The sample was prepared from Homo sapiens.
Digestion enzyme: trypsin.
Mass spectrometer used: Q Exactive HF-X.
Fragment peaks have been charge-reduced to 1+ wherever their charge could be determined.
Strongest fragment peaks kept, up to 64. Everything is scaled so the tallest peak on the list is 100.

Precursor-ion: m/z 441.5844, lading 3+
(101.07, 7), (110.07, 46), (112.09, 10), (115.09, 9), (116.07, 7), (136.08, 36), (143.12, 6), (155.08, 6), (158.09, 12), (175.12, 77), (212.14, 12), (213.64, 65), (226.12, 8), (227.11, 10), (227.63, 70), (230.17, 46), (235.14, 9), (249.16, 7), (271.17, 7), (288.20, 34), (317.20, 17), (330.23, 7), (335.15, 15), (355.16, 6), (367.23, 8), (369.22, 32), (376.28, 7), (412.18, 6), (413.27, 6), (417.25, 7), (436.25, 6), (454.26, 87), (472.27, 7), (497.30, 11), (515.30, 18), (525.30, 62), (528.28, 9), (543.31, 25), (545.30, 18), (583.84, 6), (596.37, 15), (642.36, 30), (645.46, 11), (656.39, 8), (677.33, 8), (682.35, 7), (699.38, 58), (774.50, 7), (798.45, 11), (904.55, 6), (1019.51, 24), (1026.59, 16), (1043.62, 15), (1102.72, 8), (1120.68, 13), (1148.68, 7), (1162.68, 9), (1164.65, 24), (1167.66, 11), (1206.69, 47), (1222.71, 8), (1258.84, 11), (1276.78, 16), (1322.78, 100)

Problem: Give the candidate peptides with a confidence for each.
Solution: (+229.16)-SHAVGPQEIR, probability 99%

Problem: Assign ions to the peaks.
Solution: y1+ (175.12), y2+ (288.20), y3+ (417.25), y4+ (545.30), y5+ (642.36), y6+ (699.38), y7+ (798.45), b1+ (317.20), b2+ (454.26), b2++ (227.63), b3+ (525.30), y1-NH3+ (158.09), y2-NH3+ (271.17), y4-NH3+ (528.28), y6-NH3+ (682.35), b2-H2O+ (436.25), a3+ (497.30), internal-GP (155.08), internal-PQ (226.12), internal-PQE (355.16), internal-GPQE (412.18), immonium Q (101.07), immonium H (110.07), immonium R-NH3 (112.09), intact tag (230.17)

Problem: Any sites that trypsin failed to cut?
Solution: None were missed.